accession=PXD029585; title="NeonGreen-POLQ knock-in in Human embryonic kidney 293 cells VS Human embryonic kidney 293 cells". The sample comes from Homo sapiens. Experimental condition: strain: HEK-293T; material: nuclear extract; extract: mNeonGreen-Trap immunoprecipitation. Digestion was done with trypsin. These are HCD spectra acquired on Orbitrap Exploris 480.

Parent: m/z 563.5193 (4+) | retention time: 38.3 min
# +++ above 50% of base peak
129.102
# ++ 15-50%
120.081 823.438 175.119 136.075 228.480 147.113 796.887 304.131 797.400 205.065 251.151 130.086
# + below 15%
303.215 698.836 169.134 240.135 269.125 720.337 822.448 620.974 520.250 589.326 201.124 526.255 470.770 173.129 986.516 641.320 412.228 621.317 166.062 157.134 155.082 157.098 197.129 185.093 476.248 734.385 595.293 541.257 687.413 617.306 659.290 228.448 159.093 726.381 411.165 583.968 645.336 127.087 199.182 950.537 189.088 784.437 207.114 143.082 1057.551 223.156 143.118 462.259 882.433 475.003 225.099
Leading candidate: M(+15.99)GVSPGNPVDSHAYPHIQNSK
Probability correct: 0.99
Next best: none
Molecular formula: C96H147N29O32S; Precursor mass error: -0.3 ppm; Backbone bonds with an ion: 14 of 20; From protein: BCL-6 corepressor (BCOR, Q6W2J9); Residues the ladder does not order: M1-G2, G6-N7, P8-V9, S11-H12, Q18-S20
Fragment annotation:
ion	m/z
y(1)	147.113
y(4)	476.248
y(5)	589.326
y(6)	726.381
y(7)	823.438
y(7)++	412.228
y(8)	986.516
y(9)	1057.551
y(11)++	641.320
y(12)++	698.836
y(14)++	796.887
y(16)++	882.433
y(17)+++	620.974
b(2)	205.065
b(3)	304.131
b(7)	659.290
y(1)-H2O	129.102
y(1)-NH3	130.086
b(3)-CH4SO	240.135
int. PGN	269.125
int. DSHA	411.165
imm Y	136.075